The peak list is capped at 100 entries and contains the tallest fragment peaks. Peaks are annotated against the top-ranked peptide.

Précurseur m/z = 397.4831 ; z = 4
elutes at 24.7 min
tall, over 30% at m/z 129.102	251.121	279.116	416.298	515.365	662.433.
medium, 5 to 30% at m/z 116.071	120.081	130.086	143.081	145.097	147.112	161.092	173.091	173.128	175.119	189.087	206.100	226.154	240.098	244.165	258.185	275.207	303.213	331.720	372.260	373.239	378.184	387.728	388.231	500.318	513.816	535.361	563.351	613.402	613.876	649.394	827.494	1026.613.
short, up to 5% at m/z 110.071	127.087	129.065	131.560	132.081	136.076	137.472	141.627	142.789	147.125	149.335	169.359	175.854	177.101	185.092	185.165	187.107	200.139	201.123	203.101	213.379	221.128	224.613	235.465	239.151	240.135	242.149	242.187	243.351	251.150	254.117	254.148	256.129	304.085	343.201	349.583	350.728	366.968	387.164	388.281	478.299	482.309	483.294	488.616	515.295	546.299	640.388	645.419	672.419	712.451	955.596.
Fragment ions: 129.102 -> y1-18, 130.086 -> y1-17, 147.112 -> y1, 161.092 -> a2, 189.087 -> b2, 226.154 -> y2-18, 242.149 -> y4-17^2, 244.165 -> y2, 372.260 -> y3, 478.299 -> y8^2, 482.309 -> y4-18, 483.294 -> y4-17, 500.318 -> y4, 513.816 -> y9^2, 563.351 -> y10^2, 613.402 -> y5, 613.876 -> y11^2, 640.388 -> y12-18^2, 649.394 -> y12^2, 827.494 -> y7, 955.596 -> y8
Top candidate: STTATVAKDVLQKPK
Match probability: 0.99
PTMs: none | Calculated monoisotopic mass: 1585.9039 Da | Explained intensity: 22% | Neutral mass: 1585.903 Da

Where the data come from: Sample origin: Maribacter sp. MAR_2009_72. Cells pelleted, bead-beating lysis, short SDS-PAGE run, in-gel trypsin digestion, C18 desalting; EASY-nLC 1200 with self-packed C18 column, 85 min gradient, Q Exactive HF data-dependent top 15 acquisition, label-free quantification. Sample conditions: strain: MAR_2009_72 (DSM 29384); material: cells; medium: HaHa_100V with 0.3 g/L casamino acids; treatment: galactose; dose: 2 g/L; time: harvest at OD600 0.25. Protease for the digest: trypsin. Instrument = Q Exactive HF; fragmentation = HCD.